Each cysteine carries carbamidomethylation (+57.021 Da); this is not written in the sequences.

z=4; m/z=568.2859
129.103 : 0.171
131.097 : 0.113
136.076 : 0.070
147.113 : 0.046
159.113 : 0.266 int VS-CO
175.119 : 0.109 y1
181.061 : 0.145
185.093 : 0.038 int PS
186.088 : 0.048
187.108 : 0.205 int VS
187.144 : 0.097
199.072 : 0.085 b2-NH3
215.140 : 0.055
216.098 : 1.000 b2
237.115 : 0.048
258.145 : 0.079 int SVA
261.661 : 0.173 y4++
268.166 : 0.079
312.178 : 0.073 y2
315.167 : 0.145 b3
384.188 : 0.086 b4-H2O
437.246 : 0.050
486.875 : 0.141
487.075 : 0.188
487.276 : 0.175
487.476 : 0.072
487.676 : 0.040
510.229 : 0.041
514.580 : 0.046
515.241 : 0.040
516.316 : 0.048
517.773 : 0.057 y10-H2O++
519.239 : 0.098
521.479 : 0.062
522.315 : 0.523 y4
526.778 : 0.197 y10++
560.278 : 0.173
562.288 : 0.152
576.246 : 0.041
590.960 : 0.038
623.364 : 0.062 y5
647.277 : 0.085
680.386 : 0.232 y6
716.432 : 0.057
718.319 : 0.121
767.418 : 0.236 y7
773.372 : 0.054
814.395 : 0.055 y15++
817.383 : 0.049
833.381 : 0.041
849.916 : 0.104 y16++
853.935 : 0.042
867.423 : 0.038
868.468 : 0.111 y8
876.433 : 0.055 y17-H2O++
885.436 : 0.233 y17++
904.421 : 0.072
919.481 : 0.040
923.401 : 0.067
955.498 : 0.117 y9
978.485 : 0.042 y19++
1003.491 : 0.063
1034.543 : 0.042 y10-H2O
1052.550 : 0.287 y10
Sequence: SQVSVAADKNM(ox)APSTSGTPIHR
Chance of being right: 99%
Other possibilities: none found
Elemental formula: C93H156N30O34S; Calculated mass: 2269.1121 Da; From protein: Pantothenate kinase 2 (PANK2, Q8L5Y9); Taxon: Arabidopsis thaliana; Neutral mass: 2269.114 Da; Residues the ladder does not order: S1-Q2, S4-V5, D8-A12, P19-I20

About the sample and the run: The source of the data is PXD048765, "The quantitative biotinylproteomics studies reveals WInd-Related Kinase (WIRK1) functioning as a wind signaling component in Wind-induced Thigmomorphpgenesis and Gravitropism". Taxon: Arabidopsis thaliana. Experimental condition: material: aerial parts; treatment: wind 4 m/s for 5 min; genotype: MKK1-TurboID transgenic. MS/MS acquired on Orbitrap Fusion Lumos.